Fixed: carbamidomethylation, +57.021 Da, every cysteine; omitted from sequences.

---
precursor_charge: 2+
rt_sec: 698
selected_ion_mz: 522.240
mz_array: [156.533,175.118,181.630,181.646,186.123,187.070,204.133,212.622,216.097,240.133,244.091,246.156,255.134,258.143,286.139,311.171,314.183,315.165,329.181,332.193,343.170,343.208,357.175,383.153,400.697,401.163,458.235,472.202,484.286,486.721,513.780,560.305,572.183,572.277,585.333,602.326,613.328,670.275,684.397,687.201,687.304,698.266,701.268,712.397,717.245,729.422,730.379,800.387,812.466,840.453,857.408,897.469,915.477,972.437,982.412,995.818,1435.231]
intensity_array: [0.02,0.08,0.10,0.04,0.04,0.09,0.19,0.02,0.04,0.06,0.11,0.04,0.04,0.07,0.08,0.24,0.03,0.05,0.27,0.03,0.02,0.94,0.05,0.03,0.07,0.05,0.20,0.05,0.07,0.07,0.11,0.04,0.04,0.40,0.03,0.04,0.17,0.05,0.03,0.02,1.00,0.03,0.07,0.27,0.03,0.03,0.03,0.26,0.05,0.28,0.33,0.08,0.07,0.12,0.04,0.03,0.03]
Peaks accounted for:
175.118  y1 +R
246.156  y2 +A
343.208  y3 +P
458.235  y4 +D
572.277  y5 +N
687.304  y6 +D
800.387  y7 +L
400.697  y7^2
857.408  y8 +G
972.437  y9 +N[Deamidated]
486.721  y9^2
187.070  b2 +AN[Deamidated]
244.091  b3 +G
357.175  b4 +L
472.202  b5 +D
701.268  b7 +ND
670.275  y6-NH3
216.097  a3
329.181  a4
286.139  internal N[Deamidated]GL
401.163  internal N[Deamidated]GLD
Peptide call: AN[Deamidated]GLDNDPAR (confident, 99%)
Molecular formula: C41H66N14O18; Calculated mass: 1042.4680 Da; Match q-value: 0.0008; Source protein: Uncharacterized vacuolar membrane protein YNL115C (YNL115C, P53925)

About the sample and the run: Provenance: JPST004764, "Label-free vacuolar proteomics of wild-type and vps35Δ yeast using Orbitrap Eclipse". Sample organism: Saccharomyces cerevisiae. Sample details: strain: BY4741; material: isolated vacuoles; genotype: vps35 deletion; time: stationary phase. enzyme=trypsin. Note that the data were acquired on Orbitrap Eclipse with HCD fragmentation.